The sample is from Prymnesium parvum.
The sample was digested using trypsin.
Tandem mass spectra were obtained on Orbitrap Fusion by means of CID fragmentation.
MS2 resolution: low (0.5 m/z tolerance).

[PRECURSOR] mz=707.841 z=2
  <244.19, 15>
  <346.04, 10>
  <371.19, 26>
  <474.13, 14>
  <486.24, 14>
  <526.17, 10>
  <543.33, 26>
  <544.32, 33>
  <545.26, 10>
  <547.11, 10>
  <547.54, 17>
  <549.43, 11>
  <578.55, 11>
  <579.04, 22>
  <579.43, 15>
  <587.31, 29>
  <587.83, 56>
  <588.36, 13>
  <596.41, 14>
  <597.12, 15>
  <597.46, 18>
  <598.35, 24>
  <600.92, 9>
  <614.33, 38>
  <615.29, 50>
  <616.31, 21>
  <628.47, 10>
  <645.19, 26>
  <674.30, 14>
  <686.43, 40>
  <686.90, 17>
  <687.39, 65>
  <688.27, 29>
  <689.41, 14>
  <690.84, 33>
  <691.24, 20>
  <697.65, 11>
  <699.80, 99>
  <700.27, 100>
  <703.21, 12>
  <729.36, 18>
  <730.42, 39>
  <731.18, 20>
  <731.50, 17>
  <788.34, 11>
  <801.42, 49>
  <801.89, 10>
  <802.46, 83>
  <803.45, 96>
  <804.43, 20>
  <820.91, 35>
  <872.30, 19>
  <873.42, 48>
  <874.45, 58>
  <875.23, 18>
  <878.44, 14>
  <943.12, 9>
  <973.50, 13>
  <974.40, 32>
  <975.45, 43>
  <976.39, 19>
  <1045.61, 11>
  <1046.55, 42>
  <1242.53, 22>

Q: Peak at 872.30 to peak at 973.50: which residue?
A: gap=101.20; residue=threonine (T); residue mass=101.05

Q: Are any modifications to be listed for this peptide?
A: No, none to report.

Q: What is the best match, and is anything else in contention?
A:
- LEQATADPDEAVR | secure, 99%

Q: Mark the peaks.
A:
  801.42 y7
  686.43 y6
  614.33 b6
  371.19 b3
  543.33 b5
  872.30 y8
  729.36 b7
  596.41 b6-H2O
  973.50 y9